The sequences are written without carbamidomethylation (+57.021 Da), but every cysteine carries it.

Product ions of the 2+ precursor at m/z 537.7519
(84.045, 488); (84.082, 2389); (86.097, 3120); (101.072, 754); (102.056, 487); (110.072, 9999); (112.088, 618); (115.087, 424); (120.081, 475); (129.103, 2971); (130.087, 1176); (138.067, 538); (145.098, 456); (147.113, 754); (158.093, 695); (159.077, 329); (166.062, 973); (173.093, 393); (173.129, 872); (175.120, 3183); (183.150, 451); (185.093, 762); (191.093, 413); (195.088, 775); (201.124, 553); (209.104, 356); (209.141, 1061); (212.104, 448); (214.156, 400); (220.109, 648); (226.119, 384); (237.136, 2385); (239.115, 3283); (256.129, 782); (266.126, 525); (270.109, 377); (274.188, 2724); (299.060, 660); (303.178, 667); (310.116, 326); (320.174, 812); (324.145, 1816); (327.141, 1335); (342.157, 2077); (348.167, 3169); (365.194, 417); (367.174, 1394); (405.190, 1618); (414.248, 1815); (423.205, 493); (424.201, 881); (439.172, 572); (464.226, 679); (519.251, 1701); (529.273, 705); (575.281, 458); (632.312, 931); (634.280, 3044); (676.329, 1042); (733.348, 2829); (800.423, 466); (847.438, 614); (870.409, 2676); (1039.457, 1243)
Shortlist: {"GFHVDSEAGR": "near certain"}
Formula: C45H67N15O16
Calculated monoisotopic mass: 1073.4890 Da
Precursor mass error: +0.2 ppm
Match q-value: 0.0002
From protein: Arginine deiminase (arcA, A0ABY3YXT0)
Residues the ladder does not order: G1-F2, S6-E7, A8-G9
What each peak is:
y1 175.120
y3 303.178
y5 519.251
y6 634.280
y7 733.348
y8 870.409
b3 342.157
y1-NH3 158.093
b3-H2O 324.145
imm. E-H2O 84.045
imm. E 102.056
imm. H 110.072
imm. R-NH3 112.088
imm. F 120.081

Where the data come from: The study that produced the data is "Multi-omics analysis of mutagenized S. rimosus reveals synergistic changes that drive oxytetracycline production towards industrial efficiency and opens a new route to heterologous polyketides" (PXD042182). The analysed material came from Streptomyces rimosus subsp. rimosus. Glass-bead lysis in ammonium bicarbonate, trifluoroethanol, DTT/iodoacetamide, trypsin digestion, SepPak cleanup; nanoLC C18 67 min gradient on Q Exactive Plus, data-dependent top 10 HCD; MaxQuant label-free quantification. Conditions of this sample: material: cells. Digestion enzyme: trypsin. Peaks come from MaxQuant's processed lists, in which most multiply charged fragments are given as 1+.